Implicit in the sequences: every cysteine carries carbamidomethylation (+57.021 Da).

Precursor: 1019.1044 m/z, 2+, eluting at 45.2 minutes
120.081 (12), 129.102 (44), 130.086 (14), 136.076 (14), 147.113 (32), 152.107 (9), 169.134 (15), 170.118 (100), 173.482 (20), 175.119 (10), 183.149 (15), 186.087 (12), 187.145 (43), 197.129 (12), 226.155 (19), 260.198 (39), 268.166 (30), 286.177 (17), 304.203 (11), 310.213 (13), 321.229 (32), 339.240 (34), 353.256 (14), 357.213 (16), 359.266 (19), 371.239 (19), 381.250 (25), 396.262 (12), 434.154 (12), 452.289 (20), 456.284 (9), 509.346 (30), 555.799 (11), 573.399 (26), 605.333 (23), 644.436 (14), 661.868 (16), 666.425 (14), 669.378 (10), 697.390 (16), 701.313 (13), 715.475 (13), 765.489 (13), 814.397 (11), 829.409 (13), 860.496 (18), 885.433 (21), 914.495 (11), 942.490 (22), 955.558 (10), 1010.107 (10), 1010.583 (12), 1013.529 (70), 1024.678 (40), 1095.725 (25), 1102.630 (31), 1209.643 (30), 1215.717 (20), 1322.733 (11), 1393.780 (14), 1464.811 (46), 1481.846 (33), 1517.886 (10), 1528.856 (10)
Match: KPIGLCCIAPVLAAK(hib)VIK, 0.90
Mods: hydroxyisobutyrylation on K15; Calculated monoisotopic mass: 2036.1890 Da; Precursor mass error: +2.6 ppm; Bonds covered: 16 of 17; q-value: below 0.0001; Taxon: Mus musculus; Order not shown by the fragments: K1-P2
Explained peaks: {"y1": 147.113, "y2": 260.198, "y3": 359.266, "y4": 573.399, "y5": 644.436, "y6": 715.475, "y9": 1024.678, "y10": 1095.725, "y13": 1528.856, "b2": 226.155, "b3": 339.240, "b4": 396.262, "b5": 509.346, "b6": 669.378, "b7": 829.409, "b8": 942.490, "b9": 1013.529, "b10²⁺": 555.799, "b11": 1209.643, "b11²⁺": 605.333, "b12": 1322.733, "b12²⁺": 661.868, "b13": 1393.780, "b13²⁺": 697.390, "b14": 1464.811, "y1-H2O": 129.102, "y1-NH3": 130.086, "b3-H2O": 321.229, "a8": 914.495, "p-H2O²⁺": 1010.107, "p-NH3²⁺": 1010.583, "internal-PV-CO": 169.134, "internal-PV": 197.129, "internal-PIG": 268.166, "internal-AK(hib)": 286.177, "internal-PVL": 310.213, "internal-AAK(hib)": 357.213, "internal-PIGL": 381.250, "internal-LCC": 434.154, "internal-PVLAA": 452.289, "internal-AAK(hib)V": 456.284, "internal-PVLAAK(hib)": 666.425, "internal-PIGLCC": 701.313}

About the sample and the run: The sample was taken from Mus musculus. The protein sample was treated with trypsin for digestion. These are HCD spectra acquired on Q Exactive Plus.